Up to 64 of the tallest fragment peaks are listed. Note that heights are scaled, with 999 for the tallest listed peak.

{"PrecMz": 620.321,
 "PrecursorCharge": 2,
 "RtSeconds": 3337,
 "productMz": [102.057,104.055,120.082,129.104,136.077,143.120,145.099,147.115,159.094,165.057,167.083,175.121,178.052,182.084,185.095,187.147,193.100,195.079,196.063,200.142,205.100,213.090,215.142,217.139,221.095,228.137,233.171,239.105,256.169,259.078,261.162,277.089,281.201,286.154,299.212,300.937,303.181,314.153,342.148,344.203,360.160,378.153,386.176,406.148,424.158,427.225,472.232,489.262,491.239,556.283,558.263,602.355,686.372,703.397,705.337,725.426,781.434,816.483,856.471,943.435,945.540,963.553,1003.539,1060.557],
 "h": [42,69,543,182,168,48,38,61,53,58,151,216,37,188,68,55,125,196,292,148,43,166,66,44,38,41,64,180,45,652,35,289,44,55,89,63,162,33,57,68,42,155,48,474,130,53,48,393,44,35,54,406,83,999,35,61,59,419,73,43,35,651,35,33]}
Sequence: EM[Oxidation]FLTLWQR
Conf.: 99%
Modified residues: oxidation on M2
Molecular formula: C57H86N14O15S
Calculated monoisotopic mass: 1238.6118 Da
Matched intensity: 61%
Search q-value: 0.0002
Observed mass: 1238.627 Da
Order not shown by the fragments: E1-M2, T5-L6
Fragment matches: [(175.121, "y1 +R"), (303.181, "y2 +Q"), (489.262, "y3 +W"), (703.397, "y5 +TL"), (816.483, "y6 +L"), (963.553, "y7 +F"), (277.089, "b2 +EM[Oxidation]"), (424.158, "b3 +F"), (286.154, "y2-NH3"), (472.232, "y3-NH3"), (686.372, "y5-NH3"), (945.540, "y7-H2O"), (213.090, "b2-CH4SO"), (259.078, "b2-H2O"), (360.160, "b3-CH4SO"), (406.148, "b3-H2O"), (102.057, "a1"), (187.147, "int LT-CO"), (215.142, "int LT"), (261.162, "int FL"), (104.055, "imm M"), (120.082, "imm F"), (159.094, "imm W")]

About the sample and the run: Recorded for this sample: material: bacterial cells; medium: meat simulation medium; time: exponential growth phase. The peptides come from proteins digested with trypsin. Fragment spectra were generated by HCD and measured on Q Exactive HF-X.